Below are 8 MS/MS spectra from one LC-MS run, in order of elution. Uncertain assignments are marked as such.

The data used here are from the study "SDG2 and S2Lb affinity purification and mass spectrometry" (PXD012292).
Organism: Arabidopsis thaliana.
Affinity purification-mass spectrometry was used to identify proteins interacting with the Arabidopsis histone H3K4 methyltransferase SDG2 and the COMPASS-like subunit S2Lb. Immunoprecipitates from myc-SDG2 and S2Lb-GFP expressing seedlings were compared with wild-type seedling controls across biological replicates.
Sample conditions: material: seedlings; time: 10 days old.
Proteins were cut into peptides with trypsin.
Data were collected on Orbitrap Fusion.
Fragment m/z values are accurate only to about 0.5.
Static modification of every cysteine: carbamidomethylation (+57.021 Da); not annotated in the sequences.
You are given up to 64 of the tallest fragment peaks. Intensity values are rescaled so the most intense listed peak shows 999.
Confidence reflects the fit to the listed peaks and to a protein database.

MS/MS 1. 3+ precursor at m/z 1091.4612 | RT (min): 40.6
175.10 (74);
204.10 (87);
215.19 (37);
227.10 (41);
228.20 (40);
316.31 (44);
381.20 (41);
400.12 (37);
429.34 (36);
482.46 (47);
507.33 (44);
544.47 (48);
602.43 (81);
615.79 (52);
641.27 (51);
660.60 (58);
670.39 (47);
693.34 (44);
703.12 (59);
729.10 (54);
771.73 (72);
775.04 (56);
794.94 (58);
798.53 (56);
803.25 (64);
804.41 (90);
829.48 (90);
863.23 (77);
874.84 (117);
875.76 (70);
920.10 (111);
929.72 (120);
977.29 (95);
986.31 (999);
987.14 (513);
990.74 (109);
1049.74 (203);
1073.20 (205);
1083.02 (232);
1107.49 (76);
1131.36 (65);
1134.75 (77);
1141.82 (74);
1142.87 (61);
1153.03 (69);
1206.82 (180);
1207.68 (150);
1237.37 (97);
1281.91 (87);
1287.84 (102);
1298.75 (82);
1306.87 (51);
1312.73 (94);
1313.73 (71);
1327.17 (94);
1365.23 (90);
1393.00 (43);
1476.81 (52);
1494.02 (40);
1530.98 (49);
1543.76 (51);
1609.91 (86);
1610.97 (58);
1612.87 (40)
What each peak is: nothing assigned
Best hit: none found

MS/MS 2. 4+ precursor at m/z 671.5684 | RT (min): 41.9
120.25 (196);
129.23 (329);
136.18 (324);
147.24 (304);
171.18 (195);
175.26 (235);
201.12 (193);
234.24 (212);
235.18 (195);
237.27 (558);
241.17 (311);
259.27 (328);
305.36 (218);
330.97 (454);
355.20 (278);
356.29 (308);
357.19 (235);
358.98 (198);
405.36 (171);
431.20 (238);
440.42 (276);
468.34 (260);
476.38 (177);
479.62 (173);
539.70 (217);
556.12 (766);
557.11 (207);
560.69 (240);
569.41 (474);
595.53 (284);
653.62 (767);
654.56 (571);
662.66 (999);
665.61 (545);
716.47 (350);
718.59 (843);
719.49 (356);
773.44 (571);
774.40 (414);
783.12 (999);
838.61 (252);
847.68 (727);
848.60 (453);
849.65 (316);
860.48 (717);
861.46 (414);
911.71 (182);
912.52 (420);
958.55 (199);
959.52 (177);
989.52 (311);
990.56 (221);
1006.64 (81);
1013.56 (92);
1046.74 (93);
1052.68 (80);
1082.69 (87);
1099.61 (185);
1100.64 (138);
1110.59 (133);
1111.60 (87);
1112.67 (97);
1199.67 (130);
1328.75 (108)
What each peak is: y1 at 147.24, y2 at 234.24, y3 at 305.36, y4 at 468.34, y5 at 569.41, y6 at 716.47, y6(2+) at 358.98, y7 at 773.44, y8 at 860.48, y9 at 989.52, b2 at 237.27, b13(2+) at 718.59, b13(3+) at 479.62, b14(2+) at 783.12, b15(2+) at 847.68, y1-H2O at 129.23, b4-H2O at 405.36, y15(2+) or b15-H2O(2+) at 838.61, immonium F at 120.25, immonium Y at 136.18, y8 iso1 at 861.46
Best hit: VHSVDSERPISVEEEESGFTYASK at M+1 [99%]
Modifications: none
Protein's organism: Arabidopsis thaliana

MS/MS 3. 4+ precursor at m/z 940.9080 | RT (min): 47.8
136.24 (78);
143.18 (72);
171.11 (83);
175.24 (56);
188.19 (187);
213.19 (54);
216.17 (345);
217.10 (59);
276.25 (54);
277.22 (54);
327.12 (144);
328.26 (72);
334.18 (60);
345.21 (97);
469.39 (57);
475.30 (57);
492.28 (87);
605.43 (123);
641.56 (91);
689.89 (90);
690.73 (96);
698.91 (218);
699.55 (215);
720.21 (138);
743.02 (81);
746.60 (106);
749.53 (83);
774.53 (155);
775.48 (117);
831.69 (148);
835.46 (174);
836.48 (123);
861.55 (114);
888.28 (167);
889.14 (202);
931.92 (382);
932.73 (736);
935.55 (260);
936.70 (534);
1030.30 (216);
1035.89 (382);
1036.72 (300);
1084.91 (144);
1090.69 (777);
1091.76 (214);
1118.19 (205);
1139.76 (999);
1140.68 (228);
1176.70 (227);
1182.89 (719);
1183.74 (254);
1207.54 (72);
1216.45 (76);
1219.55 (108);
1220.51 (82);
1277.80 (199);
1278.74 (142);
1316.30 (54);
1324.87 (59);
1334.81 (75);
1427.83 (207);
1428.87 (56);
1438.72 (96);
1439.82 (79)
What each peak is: y1 at 175.24, y2 at 276.25, y5 at 605.43, y6 at 720.21, y7 at 835.46, y13 at 1438.72, y19(3+) at 698.91, y24(2+) at 1277.80, y26(3+) at 935.55, y29(3+) at 1035.89, b2 at 216.17, b3 at 345.21, b4 at 492.28, b25(2+) at 1324.87, b3-H2O at 327.12, b4-NH3 at 475.30, a2 at 188.19, immonium Y at 136.24, y13 iso1 at 1439.82
Best hit: NTEFYGDEHLGSTTNGNM[Oxidation]VHTPATGNYDDSLETR at M+1 [50%] or NTEFYGDEHLGSTTN[Deamidated]GNM[Oxidation]VHTPATGNYDDSLETR [25%] or NTEFYGDEHLGSTTNGN[Deamidated]M[Oxidation]VHTPATGNYDDSLETR [5%]
The extra dalton could be deamidation or an isotope peak.

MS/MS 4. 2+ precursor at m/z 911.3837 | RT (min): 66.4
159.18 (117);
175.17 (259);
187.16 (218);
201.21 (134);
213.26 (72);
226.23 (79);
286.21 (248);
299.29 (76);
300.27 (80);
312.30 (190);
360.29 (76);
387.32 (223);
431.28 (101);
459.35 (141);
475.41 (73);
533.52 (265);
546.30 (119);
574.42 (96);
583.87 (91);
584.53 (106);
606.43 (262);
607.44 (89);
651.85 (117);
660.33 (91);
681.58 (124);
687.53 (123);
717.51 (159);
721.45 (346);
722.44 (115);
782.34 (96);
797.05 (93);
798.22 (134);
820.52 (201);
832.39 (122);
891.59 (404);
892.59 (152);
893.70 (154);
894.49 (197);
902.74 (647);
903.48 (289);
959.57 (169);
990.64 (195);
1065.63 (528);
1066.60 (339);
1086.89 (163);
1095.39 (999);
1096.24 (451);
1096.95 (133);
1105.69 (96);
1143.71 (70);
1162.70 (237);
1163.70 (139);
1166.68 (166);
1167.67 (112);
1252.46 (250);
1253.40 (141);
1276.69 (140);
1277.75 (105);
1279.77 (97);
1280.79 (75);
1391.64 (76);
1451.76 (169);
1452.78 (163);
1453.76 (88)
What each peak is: y2 at 312.30, y3 at 459.35, y4 at 606.43, y5 at 721.45, y6 at 820.52, y7 at 891.59, y8 at 990.64, y9 at 1105.69, y10 at 1162.70, y11 at 1276.69, y12 at 1391.64, b3 at 431.28, b4 at 546.30, b5 at 660.33, b7 at 832.39, y12-H2O(2+) at 687.53, b2-H2O at 299.29, b2-NH3 at 300.27, a1 or y1 at 175.17, precursor-H2O(2+) at 902.74, y4 iso1 at 607.44, y5 iso1 at 722.44, y7 iso1 at 892.59, y10 iso1 at 1163.70, y11 iso1 at 1277.75
Best hit: [Acetyl]-CNNDNGDVAVDFFHR [85%]
Modifications: acetylation on the N-terminus

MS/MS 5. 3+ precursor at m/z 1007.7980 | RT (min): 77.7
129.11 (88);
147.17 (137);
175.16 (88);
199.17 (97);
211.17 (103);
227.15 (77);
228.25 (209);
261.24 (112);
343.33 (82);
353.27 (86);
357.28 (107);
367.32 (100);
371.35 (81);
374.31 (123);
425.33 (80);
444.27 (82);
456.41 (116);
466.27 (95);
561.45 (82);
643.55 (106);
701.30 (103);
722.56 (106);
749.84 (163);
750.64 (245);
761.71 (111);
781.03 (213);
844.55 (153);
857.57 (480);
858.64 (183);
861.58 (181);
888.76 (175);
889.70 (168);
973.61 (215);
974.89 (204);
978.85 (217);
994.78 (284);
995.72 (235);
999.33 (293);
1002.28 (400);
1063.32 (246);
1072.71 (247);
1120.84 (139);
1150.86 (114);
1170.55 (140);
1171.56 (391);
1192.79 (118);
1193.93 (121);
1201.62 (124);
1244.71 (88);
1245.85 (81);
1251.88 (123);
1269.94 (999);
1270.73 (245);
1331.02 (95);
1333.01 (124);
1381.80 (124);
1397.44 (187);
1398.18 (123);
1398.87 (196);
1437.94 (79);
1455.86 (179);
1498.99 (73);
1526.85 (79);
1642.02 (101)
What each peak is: y1 at 147.17, y5 at 561.45, y15(2+) at 888.76, y17(2+) at 994.78, y18(2+) at 1063.32, y19(2+) at 1120.84, y22(2+) at 1333.01, y23(2+) at 1397.44, y24(3+) at 974.89, b2 at 228.25, b3 at 357.28, b19(2+) at 1150.86, b22(2+) at 1331.02, b24(2+) at 1437.94, y1-H2O at 129.11, y3-H2O at 343.33, b2-NH3 at 211.17, b13-H2O(2+) at 781.03
Best hit: VQEYNFDHPDAFDTEQLLHCAETLK at M+1 [75%] or VQEYNFDHPDAFDTEQ[Deamidated]LLHCAETLK [15%] or VQEYN[Deamidated]FDHPDAFDTEQLLHCAETLK [5%]
The extra dalton could be deamidation or an isotope peak.

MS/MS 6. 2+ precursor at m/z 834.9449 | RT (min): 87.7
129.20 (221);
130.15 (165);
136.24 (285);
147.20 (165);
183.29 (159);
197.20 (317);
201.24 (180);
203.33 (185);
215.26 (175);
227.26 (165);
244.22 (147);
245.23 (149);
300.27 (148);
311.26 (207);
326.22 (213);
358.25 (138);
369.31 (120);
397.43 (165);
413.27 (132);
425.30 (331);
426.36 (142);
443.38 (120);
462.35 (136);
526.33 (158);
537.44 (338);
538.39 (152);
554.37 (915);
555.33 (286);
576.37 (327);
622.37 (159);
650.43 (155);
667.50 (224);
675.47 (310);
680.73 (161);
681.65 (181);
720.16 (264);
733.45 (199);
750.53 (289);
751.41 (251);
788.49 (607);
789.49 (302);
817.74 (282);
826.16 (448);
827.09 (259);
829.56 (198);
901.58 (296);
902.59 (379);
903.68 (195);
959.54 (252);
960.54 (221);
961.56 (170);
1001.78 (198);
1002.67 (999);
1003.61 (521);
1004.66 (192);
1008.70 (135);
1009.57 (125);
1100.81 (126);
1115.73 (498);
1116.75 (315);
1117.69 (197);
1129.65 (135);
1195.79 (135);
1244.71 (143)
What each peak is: y1 at 147.20, y4 at 462.35, y5 at 576.37, y6 at 675.47, y7 at 788.49, y8 at 901.58, y9 at 1002.67, y10 at 1115.73, y11 at 1244.71, b2 at 197.20, b3 at 311.26, b4 at 425.30, b5 at 554.37, b6 at 667.50, y1-H2O at 129.20, b6-NH3 at 650.43, b7-H2O at 750.53, a5 at 526.33, precursor-H2O(2+) at 826.16, b5 iso1 at 555.33, y7 iso1 at 789.49, y9 iso1 at 1003.61, y10 iso1 at 1116.75
Best hit: [Delta:H(2)C(2)]-IGNNEITILVNDAEK [85%]
Modifications: an acetaldehyde adduct on the N-terminus
Protein's organism: Arabidopsis thaliana

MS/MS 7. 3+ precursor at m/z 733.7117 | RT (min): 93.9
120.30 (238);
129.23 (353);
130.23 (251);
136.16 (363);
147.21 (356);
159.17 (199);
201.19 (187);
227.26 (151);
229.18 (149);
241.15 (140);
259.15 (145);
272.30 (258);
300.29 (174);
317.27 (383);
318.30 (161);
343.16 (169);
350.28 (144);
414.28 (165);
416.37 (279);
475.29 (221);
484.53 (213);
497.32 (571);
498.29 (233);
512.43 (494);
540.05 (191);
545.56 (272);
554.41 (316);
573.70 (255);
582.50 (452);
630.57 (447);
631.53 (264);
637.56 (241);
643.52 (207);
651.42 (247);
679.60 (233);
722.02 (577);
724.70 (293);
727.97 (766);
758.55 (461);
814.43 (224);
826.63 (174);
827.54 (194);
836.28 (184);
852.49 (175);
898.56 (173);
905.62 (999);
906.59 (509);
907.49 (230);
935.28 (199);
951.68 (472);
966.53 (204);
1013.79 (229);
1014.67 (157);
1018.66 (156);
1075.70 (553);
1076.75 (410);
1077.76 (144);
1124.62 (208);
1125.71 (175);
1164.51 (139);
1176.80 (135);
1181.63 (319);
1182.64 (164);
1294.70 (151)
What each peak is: y1 at 147.21, y3 at 317.27, y3(2+) at 159.17, y4 at 416.37, y6 at 630.57, y7 at 758.55, y8 at 905.62, y9 at 1018.66, y10 at 1075.70, y11 at 1176.80, b3 at 350.28, b4 at 497.32, b6 at 651.42, b9 at 966.53, b10(2+) at 512.43, b11 at 1124.62, b12 at 1181.63, b13 at 1294.70, b16(2+) at 836.28, y1-H2O at 129.23, y3-NH3 at 300.29, b12-NH3 at 1164.51, b12-H2O(2+) at 582.50, a1 at 136.16, precursor-H2O(3+) at 727.97, immonium F at 120.30, b4 iso1 at 498.29, y8 iso1 at 906.59, y10 iso1 at 1076.75, b11 iso1 at 1125.71, b12 iso1 at 1182.64
Best hit: [Delta:H(2)C(2)]-HADFPGSNNGTGLFQTIVGLK [45%]

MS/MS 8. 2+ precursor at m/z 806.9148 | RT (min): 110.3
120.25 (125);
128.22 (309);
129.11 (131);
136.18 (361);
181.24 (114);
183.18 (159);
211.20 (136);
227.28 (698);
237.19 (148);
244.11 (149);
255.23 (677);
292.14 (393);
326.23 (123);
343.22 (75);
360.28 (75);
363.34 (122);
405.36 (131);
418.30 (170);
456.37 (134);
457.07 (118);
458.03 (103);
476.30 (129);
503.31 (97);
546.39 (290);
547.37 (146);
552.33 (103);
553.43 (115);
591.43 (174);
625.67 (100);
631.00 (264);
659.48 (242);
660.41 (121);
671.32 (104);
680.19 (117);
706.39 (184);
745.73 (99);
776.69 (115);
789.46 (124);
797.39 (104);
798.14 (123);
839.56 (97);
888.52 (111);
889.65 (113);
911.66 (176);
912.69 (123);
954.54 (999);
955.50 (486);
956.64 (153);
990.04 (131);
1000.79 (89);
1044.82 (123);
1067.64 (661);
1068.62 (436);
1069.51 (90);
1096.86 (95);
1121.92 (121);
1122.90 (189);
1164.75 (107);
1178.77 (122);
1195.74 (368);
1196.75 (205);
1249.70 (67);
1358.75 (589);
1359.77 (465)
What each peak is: y3 at 363.34, y4 at 476.30, y5 at 591.43, y6 at 706.39, y8 at 954.54, y9 at 1067.64, y10 at 1195.74, y11 at 1358.75, y11(2+) at 680.19, b2 at 255.23, b3 at 418.30, b4 at 546.39, b5 at 659.48, b2-H2O at 237.19, b7-H2O at 889.65, a1 at 128.22, a2 at 227.28, b6-NH3 or y7-H2O at 789.46, precursor-H2O(2+) at 798.14, immonium F at 120.25, immonium Y at 136.18, b5 iso1 at 660.41, y8 iso1 at 955.50, y9 iso1 at 1068.62, y10 iso1 at 1196.75, y11 iso1 at 1359.77
Best hit: [Acetyl]-LVYQLFTDDLTSR [85%]
Modifications: acetylation on the N-terminus